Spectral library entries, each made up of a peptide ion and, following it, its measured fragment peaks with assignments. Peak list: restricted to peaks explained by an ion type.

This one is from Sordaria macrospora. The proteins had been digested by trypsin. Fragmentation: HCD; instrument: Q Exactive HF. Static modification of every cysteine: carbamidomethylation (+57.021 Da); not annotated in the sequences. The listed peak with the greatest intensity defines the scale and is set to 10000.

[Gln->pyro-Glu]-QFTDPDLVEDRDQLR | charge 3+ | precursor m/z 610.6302
1. 158.093;692 "y1-NH3"
2. 175.120;5159 "y1"
3. 231.114;7620 "a2"
4. 259.108;5320 "b2"
5. 326.173;2806 "internal PDL"
6. 342.146;2487 "b3-H2O"
7. 344.198;665 "y5²⁺"
8. 360.156;1505 "b3"
9. 416.263;4329 "y3"
10. 457.173;863 "b4-H2O"
11. 515.769;1428 "y8²⁺"
12. 531.290;684 "y4"
13. 572.308;4223 "y9²⁺"
14. 629.820;2056 "y10²⁺"
15. 678.349;10000 "y11²⁺"
16. 914.433;1875 "y7-NH3"
Estimated probability: 99%

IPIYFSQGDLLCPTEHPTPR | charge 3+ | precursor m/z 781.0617
1. 183.150;7104 "a2"
2. 211.144;7075 "b2"
3. 272.172;803 "y2"
4. 374.208;2915 "internal PIY"
5. 470.276;5176 "y4"
6. 521.278;723 "internal PIYF"
7. 607.331;5205 "y5"
8. 736.370;1476 "y6"
9. 837.425;1458 "y7"
10. 934.476;10000 "y8"
11. 1021.500;1665 "b9"
12. 1094.514;5488 "y9"
13. 1707.831;900 "y15"
Estimated probability: 98%

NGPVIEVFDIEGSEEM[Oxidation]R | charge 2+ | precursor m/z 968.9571
1. 172.072;831 "b2"
2. 175.120;1132 "y1"
3. 252.099;4998 "b3-NH3"
4. 254.150;1484 "internal GPV"
5. 258.157;992 "y2-CH4SO"
6. 269.125;7485 "b3"
7. 340.198;4524 "a4"
8. 342.205;1118 "internal VIE"
9. 351.166;6172 "b4-NH3"
10. 368.194;5049 "b4"
11. 387.201;1135 "y3-CH4SO"
12. 439.255;1361 "internal PVIE"
13. 464.250;1786 "b5-NH3"
14. 481.277;1086 "b5"
15. 660.294;1642 "y6-CH4SO"
16. 724.297;2761 "y6"
17. 789.339;1310 "y7-CH4SO"
18. 853.330;1467 "y7"
19. 902.417;4084 "y8-CH4SO"
20. 966.424;2854 "y8"
21. 1081.443;3315 "y9"
22. 1164.513;10000 "y10-CH4SO"
23. 1228.514;6421 "y10"
24. 1263.576;4968 "y11-CH4SO"
25. 1327.569;3889 "y11"
26. 1392.624;7539 "y12-CH4SO"
27. 1456.617;5005 "y12"
28. 1569.684;1798 "y13"
29. 1570.695;3083 "y13+i"
Estimated probability: 99%

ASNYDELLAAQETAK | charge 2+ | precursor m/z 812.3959
1. 129.103;873 "y1-H2O"
2. 130.087;490 "y1-NH3"
3. 136.076;803 "immonium Y"
4. 147.113;542 "y1"
5. 159.076;873 "b2"
6. 200.104;505 "internal AQ"
7. 202.083;1432 "internal SN"
8. 218.151;546 "y2"
9. 243.136;462 "internal EL"
10. 245.075;440 "internal DE"
11. 250.118;2314 "internal NY-CO"
12. 255.109;710 "b3-H2O"
13. 273.118;2004 "b3"
14. 278.112;1400 "internal NY"
15. 319.197;1584 "y3"
16. 358.159;738 "internal DEL"
17. 384.221;385 "internal LAAQ"
18. 430.233;504 "y4-H2O"
19. 448.239;2301 "y4"
20. 522.179;463 "internal NYDE"
21. 559.269;566 "y5-NH3"
22. 576.299;2354 "y5"
23. 647.342;4773 "y6"
24. 718.375;10000 "y7"
25. 831.458;6431 "y8"
26. 944.539;3828 "y9"
27. 1055.571;519 "y10-H2O"
28. 1073.581;1575 "y10"
29. 1188.614;3462 "y11"
30. 1351.663;744 "y12"
Estimated probability: 99%

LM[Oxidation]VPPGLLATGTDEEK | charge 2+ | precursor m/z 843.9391
1. 129.103;536 "y1-H2O"
2. 147.113;399 "y1"
3. 197.129;1141 "b2-CH4SO"
4. 261.127;10000 "b2"
5. 268.167;312 "internal PGL"
6. 276.156;264 "y2"
7. 296.199;340 "b3-CH4SO"
8. 360.196;1864 "b3"
9. 365.218;253 "internal PPGL"
10. 478.305;344 "internal PPGLL"
11. 549.341;349 "internal PPGLLA"
12. 664.339;1923 "y13²⁺"
13. 678.294;475 "y6"
14. 779.331;557 "y7"
15. 850.376;1239 "y8"
16. 963.464;549 "y9"
17. 1133.555;1212 "y11"
18. 1230.626;3750 "y12"
19. 1309.641;328 "y13-H2O"
20. 1327.675;7642 "y13"
21. 1426.729;665 "y14"
Estimated probability: 99%